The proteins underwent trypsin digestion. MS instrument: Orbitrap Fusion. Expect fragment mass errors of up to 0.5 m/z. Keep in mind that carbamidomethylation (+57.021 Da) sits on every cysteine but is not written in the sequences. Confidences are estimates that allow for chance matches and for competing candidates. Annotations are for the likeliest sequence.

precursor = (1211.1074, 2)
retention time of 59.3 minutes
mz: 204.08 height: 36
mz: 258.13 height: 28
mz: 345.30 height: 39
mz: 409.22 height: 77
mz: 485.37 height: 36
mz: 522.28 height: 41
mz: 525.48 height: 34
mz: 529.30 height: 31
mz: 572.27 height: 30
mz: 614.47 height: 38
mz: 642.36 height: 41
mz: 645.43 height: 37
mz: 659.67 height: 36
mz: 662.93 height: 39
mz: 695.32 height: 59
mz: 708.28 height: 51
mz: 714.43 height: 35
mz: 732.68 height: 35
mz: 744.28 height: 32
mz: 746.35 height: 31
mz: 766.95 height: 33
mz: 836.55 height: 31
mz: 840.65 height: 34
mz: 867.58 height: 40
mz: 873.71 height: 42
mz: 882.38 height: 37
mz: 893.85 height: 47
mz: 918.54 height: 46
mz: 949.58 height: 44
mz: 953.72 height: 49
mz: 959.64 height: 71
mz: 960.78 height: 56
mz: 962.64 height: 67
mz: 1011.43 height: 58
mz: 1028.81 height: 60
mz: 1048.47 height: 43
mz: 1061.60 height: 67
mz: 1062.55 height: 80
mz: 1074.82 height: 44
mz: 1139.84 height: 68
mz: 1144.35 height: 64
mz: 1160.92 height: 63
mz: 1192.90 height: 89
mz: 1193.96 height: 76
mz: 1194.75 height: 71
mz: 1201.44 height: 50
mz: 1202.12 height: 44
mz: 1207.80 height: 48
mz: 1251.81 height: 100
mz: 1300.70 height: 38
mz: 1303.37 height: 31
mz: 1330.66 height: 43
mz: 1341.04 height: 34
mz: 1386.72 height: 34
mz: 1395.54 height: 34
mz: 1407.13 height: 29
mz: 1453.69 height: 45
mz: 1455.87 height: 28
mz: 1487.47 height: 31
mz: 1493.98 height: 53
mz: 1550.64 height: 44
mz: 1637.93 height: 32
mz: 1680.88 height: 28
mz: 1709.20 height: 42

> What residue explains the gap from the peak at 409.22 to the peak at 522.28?
Between the peaks lies a gap of 113.06, matching leucine or isoleucine (L/I), for which the residue mass is 113.08.

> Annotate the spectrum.
409.22: y3 | 522.28: y4 | 529.30: b5 | 642.36: b6 | 708.28: y6 | 949.58: y8 | 1061.60: y21^2 | 1202.12: precursor-H2O^2 | 1251.81: y12 | 1455.87: b16-NH3 | 1493.98: y14 | 1550.64: y15 | 1637.93: y16

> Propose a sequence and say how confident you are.
VTVTQLAASGNQGTGSQIADISM[Oxidation]R (confidence 99%)